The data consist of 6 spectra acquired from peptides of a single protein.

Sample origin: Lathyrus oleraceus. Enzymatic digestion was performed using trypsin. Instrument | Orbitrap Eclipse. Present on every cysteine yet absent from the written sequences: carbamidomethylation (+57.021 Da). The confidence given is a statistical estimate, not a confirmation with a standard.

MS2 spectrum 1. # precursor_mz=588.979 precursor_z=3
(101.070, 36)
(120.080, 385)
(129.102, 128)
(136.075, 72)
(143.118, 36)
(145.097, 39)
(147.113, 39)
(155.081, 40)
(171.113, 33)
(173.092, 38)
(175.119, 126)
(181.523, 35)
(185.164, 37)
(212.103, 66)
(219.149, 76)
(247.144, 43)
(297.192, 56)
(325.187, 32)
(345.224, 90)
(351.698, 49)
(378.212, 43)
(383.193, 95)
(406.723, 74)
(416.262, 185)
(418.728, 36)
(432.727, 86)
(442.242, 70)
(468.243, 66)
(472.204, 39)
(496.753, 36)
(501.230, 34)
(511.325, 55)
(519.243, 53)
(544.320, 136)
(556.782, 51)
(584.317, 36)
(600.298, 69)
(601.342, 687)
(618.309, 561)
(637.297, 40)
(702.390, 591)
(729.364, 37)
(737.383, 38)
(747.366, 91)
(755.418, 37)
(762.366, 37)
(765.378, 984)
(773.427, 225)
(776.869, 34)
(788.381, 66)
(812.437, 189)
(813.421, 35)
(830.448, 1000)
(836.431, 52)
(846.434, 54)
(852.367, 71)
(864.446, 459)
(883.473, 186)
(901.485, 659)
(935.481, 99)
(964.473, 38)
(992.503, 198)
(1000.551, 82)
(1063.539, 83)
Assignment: KDSSTVFVAGATGQAGIR 0.99
What each peak is:
y1 +R 175.119
y3 +GI 345.224
y4 +A 416.262
y5 +Q 544.320
y6 +G 601.342
y7 +T 702.390
y7^2+ 351.698
y8 +A 773.427
y9 +G 830.448
y10 +A 901.485
y11 +V 1000.551
b5 519.243
b6 +V 618.309
b7 +F 765.378
b7^2+ 383.193
b8 +V 864.446
b8^2+ 432.727
b9 +A 935.481
b9^2+ 468.243
b10 +G 992.503
b10^2+ 496.753
b11 +A 1063.539
y6-NH3 584.317
y8-H2O 755.418
y8-H2O^2+ 378.212
y9-H2O 812.437
y9-NH3 813.421
y9-H2O^2+ 406.723
y10-H2O 883.473
y10-H2O^2+ 442.242
b5-H2O 501.230
b6-H2O 600.298
b7-H2O 747.366
b8-H2O 846.434
a7 737.383
int(VA-CO) 143.118
int(AT-CO) 145.097
int(AT-H2O) 155.081
int(VA) 171.113
int(AT) 173.092
int(VF-CO) 219.149
int(VF) 247.144
imm. Q 101.070
imm. F 120.080

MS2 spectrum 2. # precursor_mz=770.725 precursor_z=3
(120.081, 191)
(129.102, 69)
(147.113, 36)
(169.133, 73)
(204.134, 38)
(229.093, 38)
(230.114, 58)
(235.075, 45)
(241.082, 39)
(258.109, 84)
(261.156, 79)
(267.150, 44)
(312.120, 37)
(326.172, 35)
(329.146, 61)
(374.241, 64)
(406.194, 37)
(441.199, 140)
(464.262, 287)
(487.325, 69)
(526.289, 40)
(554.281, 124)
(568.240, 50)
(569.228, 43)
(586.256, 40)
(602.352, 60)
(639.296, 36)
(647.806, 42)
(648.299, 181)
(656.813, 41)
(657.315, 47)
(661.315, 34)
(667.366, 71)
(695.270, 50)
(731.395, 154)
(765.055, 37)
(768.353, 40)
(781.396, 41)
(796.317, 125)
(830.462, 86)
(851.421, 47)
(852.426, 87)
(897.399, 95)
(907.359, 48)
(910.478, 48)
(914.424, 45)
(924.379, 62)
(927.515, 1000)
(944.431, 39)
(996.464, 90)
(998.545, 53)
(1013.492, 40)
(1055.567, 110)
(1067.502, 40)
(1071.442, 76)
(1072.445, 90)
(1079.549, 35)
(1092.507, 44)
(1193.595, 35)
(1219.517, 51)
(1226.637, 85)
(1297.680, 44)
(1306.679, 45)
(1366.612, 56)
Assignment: QEAQEKAEVAGNGAPVEDILNK 0.99
What each peak is:
y1 +K 147.113
y2 +N 261.156
y3 +L 374.241
y4 +I 487.325
y5 +D 602.352
y6 +E 731.395
y7 +V 830.462
y8 +P 927.515
y8^2+ 464.262
y9 +A 998.545
y10 +G 1055.567
y12 +GN 1226.637
y13 +A 1297.680
b2 +QE 258.109
b3 +A 329.146
b8 914.424
b9 +V 1013.492
b13^2+ 656.813
y1-H2O 129.102
b2-NH3 241.082
b3-NH3 312.120
b5-H2O 568.240
b7-NH3 768.353
b8-NH3 897.399
b9-NH3 996.464
b10-NH3 1067.502
b13-H2O^2+ 647.806
b13-NH3^2+ 648.299
a2 230.114
precursor-NH3^3+ 765.055
int(GNG) 229.093
int(PVE) 326.172
int(PVED) 441.199
int(PVEDI) 554.281
int(PVEDIL) 667.366
b13^2+ isotope 657.315
Likely co-fragmented peptide: IEKDENSQFFFQTCESDGK (3+, m/z 770.34): y2 204.134, y4 406.194, y6 695.270, y7 796.317, y8 924.379, b8 944.431, y9 1071.442

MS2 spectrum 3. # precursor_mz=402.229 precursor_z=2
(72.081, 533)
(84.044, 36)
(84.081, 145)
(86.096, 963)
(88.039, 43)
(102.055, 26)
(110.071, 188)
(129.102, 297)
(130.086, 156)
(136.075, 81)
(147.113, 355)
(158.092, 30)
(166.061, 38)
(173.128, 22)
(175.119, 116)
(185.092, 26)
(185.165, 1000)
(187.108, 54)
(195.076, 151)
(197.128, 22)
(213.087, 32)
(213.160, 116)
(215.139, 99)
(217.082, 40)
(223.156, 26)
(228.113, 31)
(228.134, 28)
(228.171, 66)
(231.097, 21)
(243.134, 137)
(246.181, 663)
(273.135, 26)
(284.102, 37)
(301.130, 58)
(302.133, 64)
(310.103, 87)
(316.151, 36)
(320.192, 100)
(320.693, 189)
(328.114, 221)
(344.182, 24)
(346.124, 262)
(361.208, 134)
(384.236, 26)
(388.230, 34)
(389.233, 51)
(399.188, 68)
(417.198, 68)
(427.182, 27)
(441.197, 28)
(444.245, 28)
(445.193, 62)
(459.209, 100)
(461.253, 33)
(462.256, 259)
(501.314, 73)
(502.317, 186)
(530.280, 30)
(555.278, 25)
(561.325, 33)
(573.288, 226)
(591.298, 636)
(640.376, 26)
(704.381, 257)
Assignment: VIETDVK 0.99
What each peak is:
y1 +K 147.113
y2 +V 246.181
y3 +D 361.208
y4 +T 462.256
y5 +E 591.298
y6 +I 704.381
b2 +VI 213.160
y1-H2O 129.102
y1-NH3 130.086
y2-H2O 228.171
y3-NH3 344.182
y4-H2O 444.245
y5-H2O 573.288
a2 185.165
int(ET-H2O) 213.087
int(IE-CO) 215.139
int(TD) 217.082
int(ET) 231.097
int(IE) 243.134
int(TDV) 316.151
int(ETD-H2O) 328.114
int(ETD) 346.124
int(ETDV) 445.193
int(IETD) 459.209
imm. V 72.081
imm. E-H2O 84.044
imm. K-NH3 84.081
imm. L/I 86.096
imm. D 88.039
imm. E 102.055

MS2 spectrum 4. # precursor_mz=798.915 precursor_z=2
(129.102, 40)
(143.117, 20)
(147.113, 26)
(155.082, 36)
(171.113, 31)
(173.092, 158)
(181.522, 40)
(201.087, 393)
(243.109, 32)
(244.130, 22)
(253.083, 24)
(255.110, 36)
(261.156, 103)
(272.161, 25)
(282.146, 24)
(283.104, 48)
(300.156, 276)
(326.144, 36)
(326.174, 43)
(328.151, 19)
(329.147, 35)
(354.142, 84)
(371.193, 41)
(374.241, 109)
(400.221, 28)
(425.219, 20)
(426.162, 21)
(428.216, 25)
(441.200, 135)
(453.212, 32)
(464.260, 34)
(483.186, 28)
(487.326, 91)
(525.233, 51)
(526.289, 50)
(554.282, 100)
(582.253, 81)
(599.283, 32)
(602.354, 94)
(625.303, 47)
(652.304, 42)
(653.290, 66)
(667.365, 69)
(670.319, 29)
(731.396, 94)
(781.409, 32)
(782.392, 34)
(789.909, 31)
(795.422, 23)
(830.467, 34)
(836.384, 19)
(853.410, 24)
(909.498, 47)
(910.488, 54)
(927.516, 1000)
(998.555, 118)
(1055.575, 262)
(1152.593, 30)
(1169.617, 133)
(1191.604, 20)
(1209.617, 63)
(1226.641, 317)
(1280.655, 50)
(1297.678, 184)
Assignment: AEVAGNGAPVEDILNK 0.99
What each peak is:
y1 +K 147.113
y2 +N 261.156
y3 +L 374.241
y4 +I 487.326
y5 +D 602.354
y6 +E 731.396
y7 +V 830.467
y8 +P 927.516
y8^2+ 464.260
y9 +A 998.555
y10 +G 1055.575
y11 +N 1169.617
y12 +G 1226.641
y13 +A 1297.678
b2 +AE 201.087
b3 +V 300.156
b4 +A 371.193
b5 +G 428.216
b7 +NG 599.283
b8 +A 670.319
y1-H2O 129.102
y2-NH3 244.130
y8-NH3 910.488
y11-NH3 1152.593
y12-NH3 1209.617
y13-NH3 1280.655
b3-H2O 282.146
b6-NH3 525.233
b7-NH3 582.253
b8-H2O 652.304
b8-NH3 653.290
a2 173.092
a3 272.161
a5 400.221
precursor-H2O^2+ 789.909
int(VA-CO) 143.117
int(VA) 171.113
int(AGN) 243.109
int(PVE) 326.174
int(PVED) 441.200
int(PVEDI) 554.282
int(PVEDIL) 667.365

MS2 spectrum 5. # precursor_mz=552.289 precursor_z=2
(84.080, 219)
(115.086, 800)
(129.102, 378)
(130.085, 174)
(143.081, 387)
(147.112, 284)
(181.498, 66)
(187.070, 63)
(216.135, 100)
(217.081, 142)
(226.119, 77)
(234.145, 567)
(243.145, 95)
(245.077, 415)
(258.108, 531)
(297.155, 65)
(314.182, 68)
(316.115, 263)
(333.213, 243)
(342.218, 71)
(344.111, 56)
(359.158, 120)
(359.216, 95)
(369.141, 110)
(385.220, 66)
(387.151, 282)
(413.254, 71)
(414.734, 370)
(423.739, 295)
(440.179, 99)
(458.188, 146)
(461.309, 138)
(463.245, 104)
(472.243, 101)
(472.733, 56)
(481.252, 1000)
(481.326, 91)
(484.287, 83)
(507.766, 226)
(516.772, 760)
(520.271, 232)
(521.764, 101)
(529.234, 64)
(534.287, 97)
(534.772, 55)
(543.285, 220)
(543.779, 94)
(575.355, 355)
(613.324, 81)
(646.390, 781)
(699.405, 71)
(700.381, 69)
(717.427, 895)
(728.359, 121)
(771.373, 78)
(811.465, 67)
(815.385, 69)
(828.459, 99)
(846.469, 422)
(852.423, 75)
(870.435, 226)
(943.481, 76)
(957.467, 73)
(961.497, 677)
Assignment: AADEAANKVSK 0.99
What each peak is:
y1 +K 147.112
y2 +S 234.145
y3 +V 333.213
y4 +K 461.309
y5 +N 575.355
y6 +A 646.390
y7 +A 717.427
y7^2+ 359.216
y8 +E 846.469
y8^2+ 423.739
y9 +D 961.497
y9^2+ 481.252
y10^2+ +A 516.772
b2 +AA 143.081
b3 +D 258.108
b4 +E 387.151
b5 +A 458.188
b8 +ANK 771.373
b9 +V 870.435
b10 +S 957.467
y1-H2O 129.102
y1-NH3 130.085
y2-H2O 216.135
y8-H2O 828.459
y8-H2O^2+ 414.734
y9-H2O 943.481
y9-H2O^2+ 472.243
y9-NH3^2+ 472.733
y10-H2O^2+ 507.766
b4-H2O 369.141
b5-H2O 440.179
b9-H2O 852.423
a2 115.086
a4 359.158
precursor-H2O^2+ 543.285
precursor-NH3^2+ 543.779
int(AD) 187.070
int(DE-CO) 217.081
int(NK) 243.145
int(DE) 245.077
int(ANK) 314.182
int(ADE) 316.115
int(AANK) 385.220
int(ANKV) 413.254
imm. K-NH3 84.080

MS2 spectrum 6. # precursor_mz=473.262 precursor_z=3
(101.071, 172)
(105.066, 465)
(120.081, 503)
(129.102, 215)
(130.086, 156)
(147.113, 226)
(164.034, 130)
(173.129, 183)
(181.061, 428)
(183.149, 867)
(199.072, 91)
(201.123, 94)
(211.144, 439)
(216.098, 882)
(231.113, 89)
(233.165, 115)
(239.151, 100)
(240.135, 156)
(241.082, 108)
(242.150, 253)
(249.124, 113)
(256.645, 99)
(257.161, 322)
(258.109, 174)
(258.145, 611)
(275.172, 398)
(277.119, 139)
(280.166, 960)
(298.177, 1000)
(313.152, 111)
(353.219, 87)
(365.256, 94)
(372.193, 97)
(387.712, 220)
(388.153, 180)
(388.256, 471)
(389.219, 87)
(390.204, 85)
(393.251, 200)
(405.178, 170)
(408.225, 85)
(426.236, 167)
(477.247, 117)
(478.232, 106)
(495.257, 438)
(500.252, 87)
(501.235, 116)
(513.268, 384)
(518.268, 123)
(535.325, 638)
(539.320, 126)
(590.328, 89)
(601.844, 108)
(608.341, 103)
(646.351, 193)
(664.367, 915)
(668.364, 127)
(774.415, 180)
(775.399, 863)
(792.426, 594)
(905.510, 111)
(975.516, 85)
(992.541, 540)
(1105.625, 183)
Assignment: SQPLSIQEFLQK 0.99
What each peak is:
y1 +K 147.113
y2 +Q 275.172
y3 +L 388.256
y4 +F 535.325
y5 +E 664.367
y6 +Q 792.426
y7 +I 905.510
y8 +S 992.541
y9 +L 1105.625
y10^2+ +P 601.844
b2 +SQ 216.098
b3 +P 313.152
b4 +L 426.236
b5 +S 513.268
y1-H2O 129.102
y1-NH3 130.086
y2-H2O 257.161
y2-NH3 258.145
y5-H2O 646.351
y6-H2O 774.415
y6-NH3 775.399
y6-H2O^2+ 387.712
y8-NH3 975.516
b2-NH3 199.072
b4-H2O 408.225
b5-H2O 495.257
b6-H2O 608.341
int(LS-CO) 173.129
int(PL-CO) 183.149
int(LS) 201.123
int(PL) 211.144
int(IQ) 242.150
int(EF-CO) 249.124
int(QE) 258.109
int(EF) 277.119
int(PLS-H2O) 280.166
int(PLS) 298.177
int(EFL-H2O) 372.193
int(FLQ) 389.219
int(EFL) 390.204
int(QEF) 405.178
int(PLSIQ) 539.320
int(PLSIQE) 668.364
imm. Q 101.071
imm. F 120.081

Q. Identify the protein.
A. NAD(P)-binding domain-containing protein (KIW84_075688, A0A9D4ZZT6, Pisum sativum).

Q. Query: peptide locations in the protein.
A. KDSSTVFVAGATGQAGIR (106-123), SQPLSIQEFLQK (254-265), VIETDVK (266-272), AADEAANKVSK (375-385), QEAQEKAEVAGNGAPVEDILNK (386-407), AEVAGNGAPVEDILNK (392-407).

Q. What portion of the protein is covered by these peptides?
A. 70 of its 503 residues (14%).